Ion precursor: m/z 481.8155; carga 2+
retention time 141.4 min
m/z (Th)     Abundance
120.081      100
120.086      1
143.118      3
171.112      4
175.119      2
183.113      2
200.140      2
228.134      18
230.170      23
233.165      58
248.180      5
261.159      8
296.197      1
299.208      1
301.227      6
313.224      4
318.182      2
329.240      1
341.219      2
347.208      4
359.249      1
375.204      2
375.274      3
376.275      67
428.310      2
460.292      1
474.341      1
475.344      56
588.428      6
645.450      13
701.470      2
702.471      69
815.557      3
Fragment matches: 376.28 [y1 +K[+229.1629]] | 475.34 [y2 +V] | 588.43 [y3 +L] | 645.45 [y4 +G] | 702.47 [y5 +G] | 815.56 [y6 +L] | 261.16 [b2 +FL] | 318.18 [b3 +G] | 375.20 [b4 +G] | 359.25 [y1-NH3] | 233.17 [a2] | 347.21 [a4] | 143.12 [int LG-CO] | 171.11 [int LG] | 228.13 [int LGG] | 341.22 [int LGGL] | 120.08 [imm F] | 230.17 [tag ion]
Peptide call: FLGGLVK[+229.1629] (99%)
Elemental formula: C44[13C]4H80N9[15N]O10; Calculated monoisotopic mass: 961.6163 Da; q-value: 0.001; Precursor neutral mass: 961.616 Da; Order not shown by the fragments: none

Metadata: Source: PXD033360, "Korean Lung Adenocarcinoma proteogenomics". The sample comes from Homo sapiens. Sample conditions: material: lung tissue; clinical group: never-smoker lung adenocarcinoma without EGFR or ALK alteration; extract: tryptic peptides, high-pH reversed-phase fraction, global proteome; fraction: 22. The protease here was trypsin. Fragmentation by HCD; spectra measured on Q Exactive.